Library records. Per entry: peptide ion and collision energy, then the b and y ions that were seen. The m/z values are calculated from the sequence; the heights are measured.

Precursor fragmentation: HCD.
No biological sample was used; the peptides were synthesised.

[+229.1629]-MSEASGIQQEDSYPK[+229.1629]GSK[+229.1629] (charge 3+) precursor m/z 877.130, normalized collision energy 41
361.211 390 b1
376.276 250 y1
439.297 20 y4++
448.243 280 b2
463.308 140 y2
487.824 669 y5++
520.329 480 y3
569.355 140 y6++
577.285 579 b3
612.871 290 y7++
648.322 390 b4
670.385 60 y8++
735.354 380 b5
792.376 999 b6
798.935 40 y10++
905.460 370 b7
974.640 490 y5
1033.519 220 b8
1137.703 40 y6
1161.577 50 b9
1224.735 60 y7
1290.620 40 b10
1339.762 30 y8
1405.647 40 b11

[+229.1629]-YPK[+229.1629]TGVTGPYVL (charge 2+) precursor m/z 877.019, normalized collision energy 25
231.170 20 y2
393.234 240 b1
394.234 50 y3
491.286 50 y4
548.308 30 y5
552.845 70 b6++
603.368 130 b7++
631.879 120 b8++
632.379 100 y10++
649.356 40 y6
680.405 30 b9++
680.906 50 y11++
761.937 569 b10++
811.471 999 b11++
847.544 20 b3
906.493 10 y9
948.592 10 b4
1104.682 70 b6
1205.729 50 b7
1262.751 40 b8
1263.751 30 y10
1360.804 90 y11

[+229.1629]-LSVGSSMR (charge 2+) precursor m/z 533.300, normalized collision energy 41
175.119 999 y1
269.126 30 y5++
306.159 90 y2
343.254 320 b1
393.191 50 y3
430.286 380 b2
480.223 40 y4
529.355 190 b3
537.245 150 y5
586.376 330 b4
636.313 110 y6
673.408 360 b5
723.345 400 y7
760.440 350 b6

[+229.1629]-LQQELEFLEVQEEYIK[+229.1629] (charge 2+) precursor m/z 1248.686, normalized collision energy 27
343.254 256 b1
376.276 999 y1
471.313 232 b2
489.360 279 y2
599.371 209 b3
652.423 372 y3
728.414 325 b4
781.466 279 y4
841.498 325 b5
910.508 186 y5
970.541 441 b6
1038.567 302 y6
1117.609 256 b7
1137.635 256 y7
1230.693 256 b8
1266.678 256 y8
1359.736 209 b9
1379.762 139 y9
1458.804 116 b10
1526.830 116 y10
1586.863 23 b11
1655.873 46 y11
1768.957 23 y12

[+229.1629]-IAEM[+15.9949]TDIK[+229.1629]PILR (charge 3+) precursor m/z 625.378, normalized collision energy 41
175.119 717 y1
288.203 65 y2
343.254 445 b1
401.287 11 y3
414.291 304 b2
428.303 65 y5++
484.845 999 y6++
498.340 358 y4
542.358 510 y7++
543.334 348 b3
592.882 109 y8++
688.897 43 b8++
690.369 22 b4
766.439 11 y11++
855.598 65 y5
906.444 43 b6
968.682 76 y6
1019.528 11 b7
1083.709 33 y7
1184.756 43 y8

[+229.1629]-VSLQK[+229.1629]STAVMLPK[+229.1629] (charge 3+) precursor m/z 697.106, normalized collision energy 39
237.168 30 y2++
329.239 190 b1
376.276 290 y1
416.271 100 b2
473.328 999 y2
507.839 100 b5++
529.355 70 b3
551.355 110 b6++
586.413 150 y3
601.879 220 b7++
637.398 440 b8++
657.413 70 b4
686.932 509 b9++
716.952 30 y9++
717.453 170 y4
752.452 380 b10++
780.981 20 y10++
808.994 170 b11++
816.521 70 y5
837.523 30 y11++
881.039 130 y12++
887.559 50 y6
1075.638 20 y8
1273.788 30 b8
1372.856 20 b9
1503.897 20 b10

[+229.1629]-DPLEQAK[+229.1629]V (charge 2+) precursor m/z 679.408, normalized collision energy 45
345.197 999 b1
442.250 110 b2
475.344 110 y2
546.381 90 y3
555.334 80 b3
674.440 50 y4
684.377 120 b4
803.482 40 y5
812.435 60 b5
883.472 20 b6
916.567 10 y6
1013.619 60 y7

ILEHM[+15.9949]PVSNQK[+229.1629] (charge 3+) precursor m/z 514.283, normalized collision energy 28
227.175 270 b2
252.671 162 y2++
309.692 189 y3++
320.660 54 b5++
353.208 324 y4++
369.186 108 b6++
376.276 999 y1
418.720 270 b7++
462.236 135 b8++
493.277 135 b4
504.334 459 y2
519.258 189 b9++
583.287 135 b10++
618.377 270 y3
640.312 459 b5
657.837 162 y9++
705.409 999 y4
714.379 216 y10++
737.365 81 b6
836.433 270 b7
901.530 81 y6
923.466 81 b8
1037.508 54 b9

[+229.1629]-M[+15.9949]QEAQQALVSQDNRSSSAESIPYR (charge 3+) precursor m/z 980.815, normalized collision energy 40
175.119 619 y1
338.182 40 y2
377.206 60 b1
435.235 619 y3
548.319 110 y4
634.307 100 b3
635.351 460 y5
683.839 999 y12++
705.344 130 b4
764.394 60 y6
805.382 40 y14++
833.402 80 b5
835.431 100 y7
848.898 70 y15++
898.432 120 y16++
922.463 100 y8
954.974 70 y17++
961.461 40 b6
990.493 90 y18++
1009.495 240 y9
1032.498 90 b7
1054.522 100 y19++
1096.527 290 y10
1118.551 70 y20++
1145.582 90 b8
1154.070 190 y21++
1218.591 130 y22++
1282.620 80 y23++
1366.671 100 y12

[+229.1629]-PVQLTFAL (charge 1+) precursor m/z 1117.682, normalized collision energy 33
327.223 50 b1
426.291 490 b2
554.350 999 b3
667.434 699 b4
768.482 679 b5
915.550 400 b6
986.587 400 b7

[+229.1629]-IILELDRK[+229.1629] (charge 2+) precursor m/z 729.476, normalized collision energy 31
343.254 529 b1
376.276 420 y1
380.748 40 y4++
445.269 20 y5++
456.338 280 b2
501.811 20 y6++
532.377 999 y2
541.842 70 b7++
558.353 30 y7++
569.422 140 b3
647.404 30 y3
698.465 230 b4
760.488 210 y4
811.549 60 b5
889.530 140 y5
926.576 799 b6
1002.615 260 y6
1082.677 190 b7
1115.699 480 y7

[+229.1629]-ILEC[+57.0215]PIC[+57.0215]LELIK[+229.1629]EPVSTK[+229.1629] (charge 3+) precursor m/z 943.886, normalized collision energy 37
343.254 538 b1
376.276 282 y1
456.338 282 b2
477.323 115 y2
564.355 320 y3
585.381 500 b3
623.892 218 y7++
663.424 77 y4
680.434 141 y8++
736.976 192 y9++
745.412 487 b4
760.477 999 y5
801.498 77 y10++
858.040 64 y11++
889.519 307 y6
938.055 90 y12++
955.548 218 b6
971.070 269 b12++
1035.591 423 b13++
1043.123 320 y14++
1084.117 51 b14++
1115.579 141 b7
1123.139 218 y15++
1133.651 64 b15++
1177.167 26 b16++
1187.660 90 y16++
1227.691 26 b17++
1228.663 77 b8
1244.202 166 y17++
1246.777 256 y7
1357.706 192 b9
1359.861 90 y8
1470.790 128 b10
1472.945 51 y9
1583.874 90 b11
1601.988 51 y10